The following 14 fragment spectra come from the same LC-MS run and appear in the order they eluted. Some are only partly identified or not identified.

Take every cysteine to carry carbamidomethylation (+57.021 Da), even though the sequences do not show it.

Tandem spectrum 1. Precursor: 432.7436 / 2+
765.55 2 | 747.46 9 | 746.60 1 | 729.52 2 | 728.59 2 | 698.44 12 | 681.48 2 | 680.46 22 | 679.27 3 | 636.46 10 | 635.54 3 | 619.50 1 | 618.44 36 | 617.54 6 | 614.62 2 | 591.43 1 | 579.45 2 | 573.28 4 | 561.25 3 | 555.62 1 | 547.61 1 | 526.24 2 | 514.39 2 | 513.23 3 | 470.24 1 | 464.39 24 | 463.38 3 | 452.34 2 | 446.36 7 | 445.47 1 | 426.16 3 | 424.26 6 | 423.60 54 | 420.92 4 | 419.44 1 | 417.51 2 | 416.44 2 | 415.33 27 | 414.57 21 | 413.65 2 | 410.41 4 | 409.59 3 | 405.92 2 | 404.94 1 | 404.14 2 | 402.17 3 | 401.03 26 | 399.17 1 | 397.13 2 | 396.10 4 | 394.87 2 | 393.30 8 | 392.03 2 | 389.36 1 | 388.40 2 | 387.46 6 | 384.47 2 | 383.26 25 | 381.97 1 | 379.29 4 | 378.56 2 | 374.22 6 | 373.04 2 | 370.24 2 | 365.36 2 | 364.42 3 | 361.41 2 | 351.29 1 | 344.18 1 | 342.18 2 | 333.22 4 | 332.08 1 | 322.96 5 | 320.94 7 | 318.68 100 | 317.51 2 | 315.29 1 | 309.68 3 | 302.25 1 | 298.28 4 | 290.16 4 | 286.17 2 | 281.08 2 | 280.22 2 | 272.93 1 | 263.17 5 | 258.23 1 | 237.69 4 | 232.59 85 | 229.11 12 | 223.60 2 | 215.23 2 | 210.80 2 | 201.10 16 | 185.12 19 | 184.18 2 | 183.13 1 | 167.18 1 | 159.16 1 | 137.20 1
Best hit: VEGDLR(+10)R(+10)
Probability: 0.99
Peak identities:
y1: 185.12
a2: 201.10
b2: 229.11
y5(2+): 318.68
y2-H2O: 333.22
b4-H2O or y6(2+): 383.26
b4: 401.03
b4 M+1: 402.17
precursor-H2O(2+): 423.60
y3-H2O: 446.36
y3: 464.39
y5: 636.46
b6: 680.46
b6 M+1: 681.48
y6-H2O: 747.46
y6: 765.55

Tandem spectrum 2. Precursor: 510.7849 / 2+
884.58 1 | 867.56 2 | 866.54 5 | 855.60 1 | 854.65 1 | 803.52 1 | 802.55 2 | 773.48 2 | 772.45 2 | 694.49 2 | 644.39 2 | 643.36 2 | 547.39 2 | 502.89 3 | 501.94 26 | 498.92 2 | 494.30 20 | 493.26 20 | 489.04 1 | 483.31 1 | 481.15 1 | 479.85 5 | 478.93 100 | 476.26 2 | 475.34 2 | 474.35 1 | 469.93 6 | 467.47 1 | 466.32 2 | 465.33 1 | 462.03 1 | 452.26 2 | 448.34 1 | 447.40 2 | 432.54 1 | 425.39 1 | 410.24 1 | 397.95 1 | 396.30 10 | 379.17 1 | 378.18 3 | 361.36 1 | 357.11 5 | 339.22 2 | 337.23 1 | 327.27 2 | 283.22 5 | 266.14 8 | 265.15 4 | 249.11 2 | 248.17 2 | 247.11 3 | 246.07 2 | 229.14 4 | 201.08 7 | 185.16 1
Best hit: R(+10)PLAVM(ox)GDK(+8)
Probability: 0.99
Peak identities:
b2-NH3: 247.11
precursor-H2O(2+): 501.94
b5: 547.39
b8: 866.54
b8 M+1: 867.56

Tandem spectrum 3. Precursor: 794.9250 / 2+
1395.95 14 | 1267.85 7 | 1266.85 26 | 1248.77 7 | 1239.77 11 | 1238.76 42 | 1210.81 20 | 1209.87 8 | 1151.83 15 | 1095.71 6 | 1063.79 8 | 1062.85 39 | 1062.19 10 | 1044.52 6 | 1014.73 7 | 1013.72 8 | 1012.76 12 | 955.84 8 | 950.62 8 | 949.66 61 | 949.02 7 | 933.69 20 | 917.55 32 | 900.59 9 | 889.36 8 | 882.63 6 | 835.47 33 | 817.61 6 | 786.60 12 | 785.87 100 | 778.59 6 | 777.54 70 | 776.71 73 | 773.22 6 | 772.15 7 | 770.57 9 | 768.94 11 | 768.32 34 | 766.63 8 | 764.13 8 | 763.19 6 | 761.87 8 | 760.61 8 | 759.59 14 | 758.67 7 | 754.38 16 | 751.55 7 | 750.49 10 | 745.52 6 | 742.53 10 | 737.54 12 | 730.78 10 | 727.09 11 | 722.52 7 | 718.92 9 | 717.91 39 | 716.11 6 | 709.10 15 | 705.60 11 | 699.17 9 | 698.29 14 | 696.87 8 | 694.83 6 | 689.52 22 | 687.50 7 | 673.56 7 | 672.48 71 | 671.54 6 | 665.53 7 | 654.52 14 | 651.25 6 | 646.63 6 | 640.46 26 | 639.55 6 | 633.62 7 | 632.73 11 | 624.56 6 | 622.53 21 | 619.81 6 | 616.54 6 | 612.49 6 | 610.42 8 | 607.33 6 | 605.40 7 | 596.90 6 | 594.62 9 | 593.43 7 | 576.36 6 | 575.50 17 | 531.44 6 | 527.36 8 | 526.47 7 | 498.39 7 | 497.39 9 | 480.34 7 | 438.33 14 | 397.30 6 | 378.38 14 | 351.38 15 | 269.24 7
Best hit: GK(+8)EGFINYPHSPVK(+8)
Probability: 0.99
Peak identities:
y3: 351.38
y4: 438.33
b5: 527.36
y5: 575.50
y5 M+1: 576.36
a6: 612.49
b6-H2O: 622.53
b6: 640.46
y6-H2O: 654.52
y6: 672.48
y6 M+1: 673.56
b13(2+): 717.91
b7-NH3: 737.54
y13(2+): 766.63
precursor-H2O(2+): 785.87
y7-H2O: 817.61
y7: 835.47
b8-NH3: 900.59
b8: 917.55
y8: 949.66
y8 M+1: 950.62
y9: 1062.85
y9 M+1: 1063.79
b10: 1151.83
y10: 1209.87
b11: 1238.76
b11 M+1: 1239.77
y11-H2O: 1248.77
y11: 1266.85
y11 M+1: 1267.85
y12: 1395.95

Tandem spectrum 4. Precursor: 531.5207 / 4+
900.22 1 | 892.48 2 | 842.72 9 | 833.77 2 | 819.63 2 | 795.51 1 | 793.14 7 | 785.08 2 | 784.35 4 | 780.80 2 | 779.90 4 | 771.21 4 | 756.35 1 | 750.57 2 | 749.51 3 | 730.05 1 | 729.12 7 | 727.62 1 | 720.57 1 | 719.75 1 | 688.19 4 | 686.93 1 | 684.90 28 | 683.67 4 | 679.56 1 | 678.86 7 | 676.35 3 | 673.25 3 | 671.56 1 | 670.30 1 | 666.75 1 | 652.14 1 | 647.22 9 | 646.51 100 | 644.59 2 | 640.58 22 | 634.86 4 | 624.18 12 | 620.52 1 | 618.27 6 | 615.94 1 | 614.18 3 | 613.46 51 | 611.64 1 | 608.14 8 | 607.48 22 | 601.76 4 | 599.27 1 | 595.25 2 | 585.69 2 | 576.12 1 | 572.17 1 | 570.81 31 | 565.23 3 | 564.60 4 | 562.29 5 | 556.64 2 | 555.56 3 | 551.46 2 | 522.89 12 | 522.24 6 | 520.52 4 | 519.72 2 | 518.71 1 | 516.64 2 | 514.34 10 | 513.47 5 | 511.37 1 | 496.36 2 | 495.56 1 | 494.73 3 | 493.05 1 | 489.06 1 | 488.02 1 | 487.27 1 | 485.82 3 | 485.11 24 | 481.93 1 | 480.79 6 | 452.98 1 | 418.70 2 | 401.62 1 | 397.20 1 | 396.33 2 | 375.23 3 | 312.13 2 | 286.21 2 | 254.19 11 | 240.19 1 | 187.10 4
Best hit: ADVQDLNHGTVHSPSPVDVK(+8)
Probability: 0.99
Peak identities:
b2: 187.10
y2: 254.19
b3: 286.21
y16(3+): 570.81
y17(3+): 613.46
b18(3+) or b6-H2O: 624.18
y18-H2O(3+): 640.58
y18(3+): 646.51
y7: 749.51
y7 M+1: 750.57
b15(2+): 779.90

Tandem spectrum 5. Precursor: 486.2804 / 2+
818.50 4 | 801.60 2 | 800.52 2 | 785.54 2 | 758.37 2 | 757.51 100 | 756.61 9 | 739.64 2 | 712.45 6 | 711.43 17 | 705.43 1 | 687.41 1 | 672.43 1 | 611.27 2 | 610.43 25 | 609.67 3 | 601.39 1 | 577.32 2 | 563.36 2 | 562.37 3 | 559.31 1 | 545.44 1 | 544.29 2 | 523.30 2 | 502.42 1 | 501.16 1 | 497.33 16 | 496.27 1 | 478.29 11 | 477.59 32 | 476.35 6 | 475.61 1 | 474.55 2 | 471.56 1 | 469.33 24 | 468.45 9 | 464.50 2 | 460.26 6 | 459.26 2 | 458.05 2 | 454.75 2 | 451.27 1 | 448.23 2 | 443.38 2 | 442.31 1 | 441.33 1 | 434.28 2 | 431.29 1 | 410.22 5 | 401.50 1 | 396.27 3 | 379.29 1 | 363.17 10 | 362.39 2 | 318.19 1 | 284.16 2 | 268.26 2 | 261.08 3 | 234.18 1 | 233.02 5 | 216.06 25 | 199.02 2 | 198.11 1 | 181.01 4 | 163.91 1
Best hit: FITSLPQR(+10)
Probability: 0.95
Peak identities:
b2: 261.08
y3: 410.22
precursor-H2O(2+): 477.59
b5: 562.37
y5: 610.43
y5 M+1: 611.27
y6: 711.43
y6 M+1: 712.45

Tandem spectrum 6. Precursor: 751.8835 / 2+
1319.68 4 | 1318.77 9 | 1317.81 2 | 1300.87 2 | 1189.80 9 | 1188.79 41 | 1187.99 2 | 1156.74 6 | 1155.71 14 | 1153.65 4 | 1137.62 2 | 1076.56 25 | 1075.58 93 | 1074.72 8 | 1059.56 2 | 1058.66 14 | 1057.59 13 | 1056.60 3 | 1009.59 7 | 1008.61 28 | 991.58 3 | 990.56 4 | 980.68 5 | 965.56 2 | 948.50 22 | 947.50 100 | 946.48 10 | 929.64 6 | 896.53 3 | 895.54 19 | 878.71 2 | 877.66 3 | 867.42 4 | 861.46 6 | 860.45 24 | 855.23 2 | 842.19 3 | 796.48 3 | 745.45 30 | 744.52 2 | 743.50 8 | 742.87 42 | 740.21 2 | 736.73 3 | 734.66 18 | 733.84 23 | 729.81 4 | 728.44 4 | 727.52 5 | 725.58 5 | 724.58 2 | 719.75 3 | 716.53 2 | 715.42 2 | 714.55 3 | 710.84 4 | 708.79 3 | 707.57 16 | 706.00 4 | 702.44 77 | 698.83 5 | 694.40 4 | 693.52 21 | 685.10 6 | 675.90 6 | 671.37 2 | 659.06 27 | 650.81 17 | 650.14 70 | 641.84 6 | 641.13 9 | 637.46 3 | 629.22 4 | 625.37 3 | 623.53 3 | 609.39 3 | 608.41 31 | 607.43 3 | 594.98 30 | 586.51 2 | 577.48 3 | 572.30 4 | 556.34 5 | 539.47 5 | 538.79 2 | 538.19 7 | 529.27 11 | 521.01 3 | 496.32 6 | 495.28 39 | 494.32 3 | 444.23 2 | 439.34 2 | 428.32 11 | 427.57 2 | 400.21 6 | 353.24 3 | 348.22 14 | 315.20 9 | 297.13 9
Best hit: VSQIQSDHLFYR(+10)
Probability: 0.99
Peak identities:
b3-H2O: 297.13
b3: 315.20
y2: 348.22
b4: 428.32
y3: 495.28
y3 M+1: 496.32
y8-H2O(2+): 529.27
b5: 556.34
y9(2+): 594.98
y4: 608.41
y4 M+1: 609.39
b6-H2O: 625.37
y10(2+): 659.06
y11-H2O(2+): 693.52
y11(2+): 702.44
y5-H2O: 727.52
precursor-H2O(2+): 742.87
y5: 745.45
y6: 860.45
y6 M+1: 861.46
b8: 895.54
b8 M+1: 896.53
y7: 947.50
y7 M+1: 948.50
b9-H2O: 990.56
b9: 1008.61
b9 M+1: 1009.59
y8-H2O: 1057.59
y8: 1075.58
y8 M+1: 1076.56
b10-H2O: 1137.62
b10: 1155.71
b10 M+1: 1156.74
y9: 1188.79
y9 M+1: 1189.80
b11: 1318.77
b11 M+1: 1319.68

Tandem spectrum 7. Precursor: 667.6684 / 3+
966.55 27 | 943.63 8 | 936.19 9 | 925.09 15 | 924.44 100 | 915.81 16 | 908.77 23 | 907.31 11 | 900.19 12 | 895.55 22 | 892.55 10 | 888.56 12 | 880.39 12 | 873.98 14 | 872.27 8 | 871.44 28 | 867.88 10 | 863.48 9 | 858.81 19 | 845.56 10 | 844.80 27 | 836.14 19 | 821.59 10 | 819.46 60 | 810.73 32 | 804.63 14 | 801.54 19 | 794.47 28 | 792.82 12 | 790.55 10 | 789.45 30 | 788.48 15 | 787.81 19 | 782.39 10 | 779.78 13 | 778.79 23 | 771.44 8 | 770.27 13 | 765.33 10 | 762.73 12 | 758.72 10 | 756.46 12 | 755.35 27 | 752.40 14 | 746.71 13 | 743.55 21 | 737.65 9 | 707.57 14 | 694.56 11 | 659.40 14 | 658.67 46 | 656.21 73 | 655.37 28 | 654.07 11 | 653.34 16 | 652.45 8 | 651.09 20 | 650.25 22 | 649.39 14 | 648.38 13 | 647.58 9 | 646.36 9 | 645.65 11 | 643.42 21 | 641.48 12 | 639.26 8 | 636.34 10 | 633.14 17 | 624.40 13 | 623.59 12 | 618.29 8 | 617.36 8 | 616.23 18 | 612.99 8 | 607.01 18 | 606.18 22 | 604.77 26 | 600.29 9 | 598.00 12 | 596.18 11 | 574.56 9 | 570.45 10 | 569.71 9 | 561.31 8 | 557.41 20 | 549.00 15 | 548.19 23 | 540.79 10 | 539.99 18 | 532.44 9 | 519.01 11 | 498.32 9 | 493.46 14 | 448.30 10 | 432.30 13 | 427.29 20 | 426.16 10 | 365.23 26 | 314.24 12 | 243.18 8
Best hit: LAEIAYQVNQDTDNIGAR(+10)
Probability: 0.99
Peak identities:
b3: 314.24
y4: 426.16
b4: 427.29
b5: 498.32
b11(2+): 623.59
y6: 655.37
y13(2+): 752.40
b7: 789.45
b7 M+1: 790.55
y8: 871.44
y8 M+1: 872.27
b8: 888.56

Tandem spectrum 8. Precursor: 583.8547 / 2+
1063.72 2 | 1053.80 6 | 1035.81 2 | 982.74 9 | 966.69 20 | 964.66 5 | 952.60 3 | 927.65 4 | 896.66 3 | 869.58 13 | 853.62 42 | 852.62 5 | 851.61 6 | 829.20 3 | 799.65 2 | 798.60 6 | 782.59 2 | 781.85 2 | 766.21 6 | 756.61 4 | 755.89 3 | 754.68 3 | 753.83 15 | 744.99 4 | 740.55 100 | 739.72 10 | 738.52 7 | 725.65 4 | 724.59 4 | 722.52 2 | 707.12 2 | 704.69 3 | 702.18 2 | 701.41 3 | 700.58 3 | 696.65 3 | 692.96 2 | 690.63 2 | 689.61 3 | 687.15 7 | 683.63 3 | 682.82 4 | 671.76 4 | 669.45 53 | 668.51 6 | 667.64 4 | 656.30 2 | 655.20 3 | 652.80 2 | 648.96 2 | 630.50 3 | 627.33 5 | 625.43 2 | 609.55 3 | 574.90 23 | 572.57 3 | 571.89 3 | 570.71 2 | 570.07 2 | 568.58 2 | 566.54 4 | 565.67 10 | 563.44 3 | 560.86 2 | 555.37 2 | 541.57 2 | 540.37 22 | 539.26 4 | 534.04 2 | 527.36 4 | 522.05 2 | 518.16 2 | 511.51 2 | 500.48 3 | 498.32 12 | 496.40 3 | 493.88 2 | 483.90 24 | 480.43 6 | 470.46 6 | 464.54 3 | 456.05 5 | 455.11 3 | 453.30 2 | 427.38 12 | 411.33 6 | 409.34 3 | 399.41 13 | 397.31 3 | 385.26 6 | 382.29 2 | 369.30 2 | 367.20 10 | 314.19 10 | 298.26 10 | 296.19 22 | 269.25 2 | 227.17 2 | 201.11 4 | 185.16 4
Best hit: LSLLAEELLR(+10)
Probability: 0.99
Peak identities:
y1: 185.16
b2: 201.11
b3-H2O: 296.19
y2: 298.26
b3: 314.19
a4: 399.41
b4-H2O: 409.34
y3: 411.33
b4: 427.38
b5-H2O: 480.43
y8(2+): 483.90
b5: 498.32
y4: 540.37
y4 M+1: 541.57
precursor-H2O(2+): 574.90
y5: 669.45
y6-H2O: 722.52
b7-H2O: 738.52
y6: 740.55
b8-H2O: 851.61
y7: 853.62
b8: 869.58
b9-H2O: 964.66
y8: 966.69
b9: 982.74

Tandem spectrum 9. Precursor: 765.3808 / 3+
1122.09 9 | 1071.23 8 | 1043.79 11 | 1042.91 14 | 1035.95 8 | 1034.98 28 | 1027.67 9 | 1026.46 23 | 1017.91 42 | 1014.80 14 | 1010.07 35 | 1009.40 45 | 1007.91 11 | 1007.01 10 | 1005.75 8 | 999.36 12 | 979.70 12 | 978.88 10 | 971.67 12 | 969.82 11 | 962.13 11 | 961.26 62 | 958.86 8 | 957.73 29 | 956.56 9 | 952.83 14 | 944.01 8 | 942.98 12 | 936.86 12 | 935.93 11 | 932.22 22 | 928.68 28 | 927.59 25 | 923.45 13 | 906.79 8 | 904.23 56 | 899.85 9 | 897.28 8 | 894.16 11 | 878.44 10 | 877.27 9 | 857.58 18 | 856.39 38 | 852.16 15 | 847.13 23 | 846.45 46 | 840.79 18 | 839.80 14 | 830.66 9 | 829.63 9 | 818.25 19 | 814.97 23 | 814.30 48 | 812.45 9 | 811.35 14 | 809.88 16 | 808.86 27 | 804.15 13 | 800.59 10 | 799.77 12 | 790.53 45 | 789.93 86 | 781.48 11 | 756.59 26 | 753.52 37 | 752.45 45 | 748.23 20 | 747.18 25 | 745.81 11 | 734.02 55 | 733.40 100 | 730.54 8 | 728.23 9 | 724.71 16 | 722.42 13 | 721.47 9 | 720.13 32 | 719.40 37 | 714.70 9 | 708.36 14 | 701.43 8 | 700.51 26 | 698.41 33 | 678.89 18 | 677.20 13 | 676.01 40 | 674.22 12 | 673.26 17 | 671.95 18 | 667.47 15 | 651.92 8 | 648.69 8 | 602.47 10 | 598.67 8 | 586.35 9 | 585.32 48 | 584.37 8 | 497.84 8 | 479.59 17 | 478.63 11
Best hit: EMLNDLIDSNK(+8)GPFNDNTIK(+8)
Probability: 0.99
Peak identities:
y12(2+): 676.01
y13(2+): 733.40
y14(2+): 789.93
y15(2+): 846.45
b16-H2O(2+): 897.28
y16(2+): 904.23
y8: 956.56
y17(2+): 961.26
y18(2+): 1017.91

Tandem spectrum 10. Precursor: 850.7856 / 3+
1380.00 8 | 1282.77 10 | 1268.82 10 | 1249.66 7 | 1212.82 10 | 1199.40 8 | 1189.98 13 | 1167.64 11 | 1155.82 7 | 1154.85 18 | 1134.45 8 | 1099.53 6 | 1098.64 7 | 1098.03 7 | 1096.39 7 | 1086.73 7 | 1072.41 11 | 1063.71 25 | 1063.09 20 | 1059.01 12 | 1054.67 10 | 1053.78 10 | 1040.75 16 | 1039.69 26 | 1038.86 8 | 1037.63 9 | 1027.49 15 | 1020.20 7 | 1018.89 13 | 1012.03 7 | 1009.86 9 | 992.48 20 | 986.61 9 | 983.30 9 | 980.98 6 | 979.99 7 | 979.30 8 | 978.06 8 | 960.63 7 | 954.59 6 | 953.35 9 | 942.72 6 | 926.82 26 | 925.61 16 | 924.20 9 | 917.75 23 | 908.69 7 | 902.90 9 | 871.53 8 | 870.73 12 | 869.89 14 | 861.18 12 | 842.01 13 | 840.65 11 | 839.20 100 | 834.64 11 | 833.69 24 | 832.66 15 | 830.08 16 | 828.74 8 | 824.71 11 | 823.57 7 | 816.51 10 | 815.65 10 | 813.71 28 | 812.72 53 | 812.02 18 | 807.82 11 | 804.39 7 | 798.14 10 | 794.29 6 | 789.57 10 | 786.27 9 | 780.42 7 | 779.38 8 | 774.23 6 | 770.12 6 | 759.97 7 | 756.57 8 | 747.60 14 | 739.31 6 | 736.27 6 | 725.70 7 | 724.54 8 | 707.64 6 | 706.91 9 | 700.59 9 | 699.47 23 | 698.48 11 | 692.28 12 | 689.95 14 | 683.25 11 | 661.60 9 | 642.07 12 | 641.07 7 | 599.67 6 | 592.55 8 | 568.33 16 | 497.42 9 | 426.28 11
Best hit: GTSIHLDFPSVGATQNIIMAASLAK(+8)
Probability: 0.99
Peak identities:
y4: 426.28
y5: 497.42
y6: 568.33
b13(2+): 642.07
y7: 699.47
y7 M+1: 700.59
b7: 724.54
b15-H2O(2+): 747.60
b15(2+): 756.57
y8: 812.72
y17(2+): 840.65
b17-H2O(2+): 861.18
y9-NH3: 908.69
y9: 925.61
b18(2+): 926.82
b20(2+) or a10: 1027.49
b10-H2O: 1037.63
y10: 1039.69
y10 M+1: 1040.75
b21(2+): 1063.09
y11: 1167.64
y12: 1268.82
b13: 1282.77

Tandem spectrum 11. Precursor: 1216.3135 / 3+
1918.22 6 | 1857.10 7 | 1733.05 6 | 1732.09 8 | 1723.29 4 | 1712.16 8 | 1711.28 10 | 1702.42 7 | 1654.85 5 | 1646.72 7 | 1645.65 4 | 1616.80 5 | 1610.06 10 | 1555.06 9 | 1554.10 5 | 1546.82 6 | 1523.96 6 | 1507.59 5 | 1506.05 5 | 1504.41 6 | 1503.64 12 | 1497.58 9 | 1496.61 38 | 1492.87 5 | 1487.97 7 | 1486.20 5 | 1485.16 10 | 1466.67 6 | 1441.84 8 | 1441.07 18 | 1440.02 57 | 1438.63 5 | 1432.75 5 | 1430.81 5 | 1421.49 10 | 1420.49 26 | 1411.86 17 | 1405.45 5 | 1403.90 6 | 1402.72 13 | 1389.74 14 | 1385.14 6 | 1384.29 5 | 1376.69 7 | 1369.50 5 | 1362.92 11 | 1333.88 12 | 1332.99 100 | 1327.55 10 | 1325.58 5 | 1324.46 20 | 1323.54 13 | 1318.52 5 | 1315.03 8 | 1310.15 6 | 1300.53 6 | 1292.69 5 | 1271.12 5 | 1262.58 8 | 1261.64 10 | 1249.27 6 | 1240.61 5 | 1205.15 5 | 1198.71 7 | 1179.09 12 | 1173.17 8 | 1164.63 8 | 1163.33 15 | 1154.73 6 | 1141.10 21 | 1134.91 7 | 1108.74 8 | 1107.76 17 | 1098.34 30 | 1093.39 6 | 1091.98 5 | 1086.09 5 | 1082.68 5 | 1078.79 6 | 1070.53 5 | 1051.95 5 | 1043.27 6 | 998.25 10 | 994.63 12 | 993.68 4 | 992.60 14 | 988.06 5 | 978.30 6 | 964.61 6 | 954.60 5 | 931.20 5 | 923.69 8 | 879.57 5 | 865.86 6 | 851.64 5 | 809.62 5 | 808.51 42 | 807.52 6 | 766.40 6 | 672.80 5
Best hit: ILEGQDITLPELGR(+10)ELENITGHTIADSTGEIK(+8)R(+10)
Probability: 0.99
Peak identities:
y7: 808.51
y7 M+1: 809.62
y8: 923.69
y9: 994.63
y27(3+): 998.25
y30(3+): 1098.34
y10: 1107.76
y10 M+1: 1108.74
y31(3+): 1141.10
y21(2+): 1163.33
y32(3+): 1179.09
b23-H2O(2+): 1261.64
b24(2+): 1327.55
y24(2+): 1332.99
b25(2+): 1362.92
y25(2+): 1389.74
y13: 1402.72
y13 M+1: 1403.90
b26(2+): 1420.49
y26(2+): 1440.02
y27(2+): 1496.61
y14: 1503.64
y28(2+): 1554.10
y15: 1616.80
y31(2+): 1711.28
b32(2+): 1732.09

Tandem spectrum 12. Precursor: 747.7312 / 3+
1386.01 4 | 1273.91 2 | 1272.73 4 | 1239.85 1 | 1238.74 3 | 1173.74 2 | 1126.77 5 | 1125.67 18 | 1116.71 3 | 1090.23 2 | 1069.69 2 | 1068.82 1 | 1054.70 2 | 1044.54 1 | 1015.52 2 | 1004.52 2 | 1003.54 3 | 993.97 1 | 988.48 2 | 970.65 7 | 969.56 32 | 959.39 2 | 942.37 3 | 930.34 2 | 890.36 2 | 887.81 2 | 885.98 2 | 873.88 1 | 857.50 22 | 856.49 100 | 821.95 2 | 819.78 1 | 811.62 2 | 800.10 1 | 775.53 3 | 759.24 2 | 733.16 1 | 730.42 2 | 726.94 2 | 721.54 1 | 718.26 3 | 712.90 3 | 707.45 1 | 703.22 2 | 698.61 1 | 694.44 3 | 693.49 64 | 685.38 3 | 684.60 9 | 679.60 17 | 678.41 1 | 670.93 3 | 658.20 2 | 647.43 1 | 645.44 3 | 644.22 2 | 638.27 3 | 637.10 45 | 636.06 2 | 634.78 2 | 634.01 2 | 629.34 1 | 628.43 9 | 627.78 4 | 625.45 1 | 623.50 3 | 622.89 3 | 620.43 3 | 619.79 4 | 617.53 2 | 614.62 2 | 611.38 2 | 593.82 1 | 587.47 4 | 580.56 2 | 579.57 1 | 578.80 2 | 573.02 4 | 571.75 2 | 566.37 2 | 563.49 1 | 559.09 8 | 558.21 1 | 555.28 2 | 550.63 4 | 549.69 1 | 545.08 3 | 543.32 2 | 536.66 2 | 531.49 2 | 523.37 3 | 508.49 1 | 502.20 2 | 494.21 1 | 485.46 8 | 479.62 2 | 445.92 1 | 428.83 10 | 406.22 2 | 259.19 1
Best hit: FHYGAAQDLLGVIPDLTAFGK(+8)
Probability: 0.99
Peak identities:
y8(2+): 428.83
y9(2+): 485.46
b11(2+): 587.47
b12(2+): 637.10
b13-H2O(2+): 684.60
b13(2+): 693.49
y8: 856.49
y8 M+1: 857.50
b8: 890.36
y9: 969.56
y9 M+1: 970.65
b9: 1003.54
b9 M+1: 1004.52
b19(2+): 1015.52
b10: 1116.71
y11: 1125.67
y11 M+1: 1126.77
b11: 1173.74
y12: 1238.74
y12 M+1: 1239.85
b12: 1272.73
b12 M+1: 1273.91

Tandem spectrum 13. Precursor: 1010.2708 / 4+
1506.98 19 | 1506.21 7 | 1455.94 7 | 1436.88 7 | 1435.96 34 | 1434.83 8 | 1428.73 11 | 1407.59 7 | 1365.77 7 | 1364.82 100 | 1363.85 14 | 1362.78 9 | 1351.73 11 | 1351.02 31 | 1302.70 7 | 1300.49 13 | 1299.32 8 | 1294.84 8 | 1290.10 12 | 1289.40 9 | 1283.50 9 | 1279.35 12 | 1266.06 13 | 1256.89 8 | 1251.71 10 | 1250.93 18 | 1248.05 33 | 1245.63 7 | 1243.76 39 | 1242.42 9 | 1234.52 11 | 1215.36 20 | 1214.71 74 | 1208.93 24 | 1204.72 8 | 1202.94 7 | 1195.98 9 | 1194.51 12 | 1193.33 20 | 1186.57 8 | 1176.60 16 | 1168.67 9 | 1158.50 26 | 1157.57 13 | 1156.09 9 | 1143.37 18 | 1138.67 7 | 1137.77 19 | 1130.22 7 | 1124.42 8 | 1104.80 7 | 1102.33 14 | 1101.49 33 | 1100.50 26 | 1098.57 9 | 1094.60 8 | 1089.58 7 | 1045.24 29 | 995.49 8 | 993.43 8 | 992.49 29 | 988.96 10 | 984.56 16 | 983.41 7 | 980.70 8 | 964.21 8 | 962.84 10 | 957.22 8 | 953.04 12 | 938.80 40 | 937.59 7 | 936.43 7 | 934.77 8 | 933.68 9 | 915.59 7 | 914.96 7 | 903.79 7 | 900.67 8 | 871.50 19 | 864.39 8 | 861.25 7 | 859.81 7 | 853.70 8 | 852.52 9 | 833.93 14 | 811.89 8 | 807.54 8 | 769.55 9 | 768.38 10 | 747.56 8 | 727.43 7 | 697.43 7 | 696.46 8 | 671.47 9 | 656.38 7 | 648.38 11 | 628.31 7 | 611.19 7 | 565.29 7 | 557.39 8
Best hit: not identified

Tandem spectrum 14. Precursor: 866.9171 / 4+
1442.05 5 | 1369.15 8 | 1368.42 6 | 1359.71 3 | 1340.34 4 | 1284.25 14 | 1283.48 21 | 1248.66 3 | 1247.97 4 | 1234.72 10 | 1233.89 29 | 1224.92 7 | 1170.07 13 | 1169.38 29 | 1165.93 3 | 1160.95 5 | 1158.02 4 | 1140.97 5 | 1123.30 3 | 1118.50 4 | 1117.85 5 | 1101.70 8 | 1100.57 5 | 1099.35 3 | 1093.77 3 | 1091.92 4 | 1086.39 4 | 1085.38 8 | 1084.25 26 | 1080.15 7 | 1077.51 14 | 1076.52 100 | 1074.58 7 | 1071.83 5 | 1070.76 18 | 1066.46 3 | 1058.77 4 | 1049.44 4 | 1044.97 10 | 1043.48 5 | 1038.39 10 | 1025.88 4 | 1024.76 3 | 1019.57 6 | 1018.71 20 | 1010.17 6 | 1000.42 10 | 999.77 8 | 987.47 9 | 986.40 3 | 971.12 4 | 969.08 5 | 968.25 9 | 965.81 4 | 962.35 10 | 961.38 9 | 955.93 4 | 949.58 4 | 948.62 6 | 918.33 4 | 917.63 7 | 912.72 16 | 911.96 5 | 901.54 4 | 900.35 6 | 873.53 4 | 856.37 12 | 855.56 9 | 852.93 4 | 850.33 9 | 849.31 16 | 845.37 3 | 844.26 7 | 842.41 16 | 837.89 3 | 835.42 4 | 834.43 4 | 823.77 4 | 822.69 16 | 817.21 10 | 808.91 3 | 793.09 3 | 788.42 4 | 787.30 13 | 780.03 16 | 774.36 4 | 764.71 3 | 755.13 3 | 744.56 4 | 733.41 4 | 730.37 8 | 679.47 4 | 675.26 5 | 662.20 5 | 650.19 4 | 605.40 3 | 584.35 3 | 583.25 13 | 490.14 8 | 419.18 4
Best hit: VMVNLDDLPFVHSDMEIDMLGDAYEFLIGR(+10)
Probability: 0.20
Other candidates: DVYECRFLTIATGYYGQHNTLEVEGADLTK with an M+1 precursor - 0.15
Peak identities, assuming the first:
y6: 744.56
b7: 787.30
b7 M+1: 788.42
b8: 900.35
b8 M+1: 901.54
y17(2+): 999.77
y9-NH3: 1076.52
y9-NH3 M+1: 1077.51
b19(2+): 1101.70
y22(2+): 1283.48

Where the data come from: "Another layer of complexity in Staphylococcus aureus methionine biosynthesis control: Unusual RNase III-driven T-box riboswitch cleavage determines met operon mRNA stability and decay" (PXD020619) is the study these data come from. The sample comes from Staphylococcus aureus subsp. aureus str. Newman. The proteins had been digested by trypsin. Ions fragmented via CID. Fragments were measured at unit resolution, so match them within 0.5 m/z.